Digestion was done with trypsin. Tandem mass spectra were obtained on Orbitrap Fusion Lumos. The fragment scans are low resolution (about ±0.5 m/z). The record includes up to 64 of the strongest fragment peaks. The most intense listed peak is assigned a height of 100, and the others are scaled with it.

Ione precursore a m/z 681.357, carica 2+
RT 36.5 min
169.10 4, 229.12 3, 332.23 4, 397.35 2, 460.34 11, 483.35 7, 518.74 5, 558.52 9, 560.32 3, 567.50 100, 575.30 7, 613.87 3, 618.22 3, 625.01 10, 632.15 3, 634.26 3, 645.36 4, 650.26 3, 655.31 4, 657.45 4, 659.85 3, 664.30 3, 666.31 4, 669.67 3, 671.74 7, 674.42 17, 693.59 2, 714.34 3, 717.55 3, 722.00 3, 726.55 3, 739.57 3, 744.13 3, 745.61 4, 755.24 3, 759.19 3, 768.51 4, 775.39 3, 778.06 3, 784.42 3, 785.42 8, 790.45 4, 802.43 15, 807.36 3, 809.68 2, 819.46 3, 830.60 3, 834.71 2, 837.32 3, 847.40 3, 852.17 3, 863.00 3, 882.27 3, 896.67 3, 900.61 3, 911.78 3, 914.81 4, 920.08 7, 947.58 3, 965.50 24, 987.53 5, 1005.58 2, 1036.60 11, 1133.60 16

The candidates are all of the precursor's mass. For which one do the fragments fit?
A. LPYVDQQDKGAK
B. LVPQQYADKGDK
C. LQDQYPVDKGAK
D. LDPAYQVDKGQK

Choice D (LDPAYQVDKGQK). Matched b and y ions stand at 2 for A, 2 for B, 6 for C and 15 for D.

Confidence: high, 99%
Annotation:
- y10 2+, 567.50
- y8, 965.50
- y6, 674.42
- y10, 1133.60
- y7, 802.43
- y4, 460.34
- y9, 1036.60
- y11 2+, 625.01
- y10-H2O 2+, 558.52
- y7-NH3, 785.42
- y5, 575.30
- y3, 332.23
- y6-NH3, 657.45
- b5, 560.32
- y7-H2O, 784.42
- b2, 229.12
- y8-H2O, 947.58
- b4, 397.35